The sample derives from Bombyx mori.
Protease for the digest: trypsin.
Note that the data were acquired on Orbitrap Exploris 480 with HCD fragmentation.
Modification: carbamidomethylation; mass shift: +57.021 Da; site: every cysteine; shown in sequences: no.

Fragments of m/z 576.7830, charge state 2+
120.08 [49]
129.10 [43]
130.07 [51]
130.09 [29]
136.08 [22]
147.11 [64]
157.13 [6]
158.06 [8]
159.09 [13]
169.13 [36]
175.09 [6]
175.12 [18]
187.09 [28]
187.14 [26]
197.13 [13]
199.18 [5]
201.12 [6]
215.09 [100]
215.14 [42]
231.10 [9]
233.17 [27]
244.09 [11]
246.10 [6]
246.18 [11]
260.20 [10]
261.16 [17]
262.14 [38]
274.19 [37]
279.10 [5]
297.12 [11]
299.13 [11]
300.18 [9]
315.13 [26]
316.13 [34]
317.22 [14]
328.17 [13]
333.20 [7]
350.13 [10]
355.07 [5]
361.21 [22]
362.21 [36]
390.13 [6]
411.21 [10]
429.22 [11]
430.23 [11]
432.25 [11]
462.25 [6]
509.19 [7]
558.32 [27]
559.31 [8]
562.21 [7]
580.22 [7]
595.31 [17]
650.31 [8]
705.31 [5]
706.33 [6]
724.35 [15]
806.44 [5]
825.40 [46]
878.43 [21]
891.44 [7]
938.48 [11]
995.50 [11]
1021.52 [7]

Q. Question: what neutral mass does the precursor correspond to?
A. Mass (neutral) 1151.551 Da, computed as (m/z − 1.00728) × 2.

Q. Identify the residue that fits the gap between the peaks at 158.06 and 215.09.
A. Gap of 57.03 observed, consistent with residue mass 57.02 for glycine (G).

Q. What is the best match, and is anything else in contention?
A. (+26)-MGLTEYDAVK - 90%

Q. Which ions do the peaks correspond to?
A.
ion	m/z
y1	147.11
y2	246.18
y3	317.22
y4	432.25
y5	595.31
y6	724.35
y7	825.40
y8	938.48
y9	995.50
b1	158.06
b2	215.09
b3	328.17
b4	429.22
y1-18	129.10
y1-17	130.09
b4-18	411.21
a1	130.07
a2	187.09
a3	300.18
int LT-28	187.14
int LT-18	197.13
int LT	215.14
int TE	231.10
int YD	279.10
int YDA	350.13
int TEYD	509.19
imm(Y)	136.08

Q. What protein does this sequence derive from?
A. arginine kinase (AK, K4PWX1), residues 360 to 369 (other genes whose proteins hold it: 1).

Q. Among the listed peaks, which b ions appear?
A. b1, b2, b3 and b4.

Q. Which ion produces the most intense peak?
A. Assignment for m/z 215.09: b2, i.e. the first 2 residues (MG), charge 1+.